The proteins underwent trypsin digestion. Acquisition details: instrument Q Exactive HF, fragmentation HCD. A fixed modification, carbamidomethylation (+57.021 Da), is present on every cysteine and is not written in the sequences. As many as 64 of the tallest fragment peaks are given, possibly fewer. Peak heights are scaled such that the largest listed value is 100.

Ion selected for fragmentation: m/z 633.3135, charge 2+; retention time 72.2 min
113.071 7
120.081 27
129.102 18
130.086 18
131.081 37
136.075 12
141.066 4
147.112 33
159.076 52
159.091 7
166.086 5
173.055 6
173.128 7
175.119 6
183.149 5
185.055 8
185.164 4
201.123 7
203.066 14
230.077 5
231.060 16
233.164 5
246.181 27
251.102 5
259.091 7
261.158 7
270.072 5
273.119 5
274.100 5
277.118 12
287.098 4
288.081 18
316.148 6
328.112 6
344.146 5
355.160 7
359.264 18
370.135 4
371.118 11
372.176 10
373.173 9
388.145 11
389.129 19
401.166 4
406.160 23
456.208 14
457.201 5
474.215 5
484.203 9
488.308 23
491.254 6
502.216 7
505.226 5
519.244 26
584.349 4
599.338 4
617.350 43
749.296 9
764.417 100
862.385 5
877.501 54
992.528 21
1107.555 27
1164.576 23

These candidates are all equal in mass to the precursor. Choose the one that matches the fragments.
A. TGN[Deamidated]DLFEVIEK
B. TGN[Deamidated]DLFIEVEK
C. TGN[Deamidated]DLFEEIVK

The answer is C.

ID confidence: very high
Assignments: 120.081 = Imm-F; 129.102 = y1-H2O; 130.086 = y1-NH3; 131.081 = a2; 141.066 = b2-H2O; 147.112 = y1; 159.076 = b2; 173.055 = internal-GN[Deamidated]; 203.066 = internal-N[Deamidated]D-CO; 231.060 = internal-N[Deamidated]D; 233.164 = internal-LF-CO; 246.181 = y2; 259.091 = internal-EE; 261.158 = internal-LF; 274.100 = b3; 277.118 = internal-FE; 288.081 = internal-GN[Deamidated]D; 344.146 = internal-N[Deamidated]DL; 359.264 = y3; 371.118 = b4-H2O; 372.176 = internal-EEI; 389.129 = b4; 401.166 = internal-GN[Deamidated]DL; 406.160 = internal-FEE; 474.215 = a5; 484.203 = b5-H2O; 488.308 = y4; 502.216 = b5; 505.226 = internal-DLFE; 519.244 = internal-LFEE; 599.338 = y5-H2O; 617.350 = y5; 764.417 = y6; 877.501 = y7; 992.528 = y8; 1107.555 = y9; 1164.576 = y10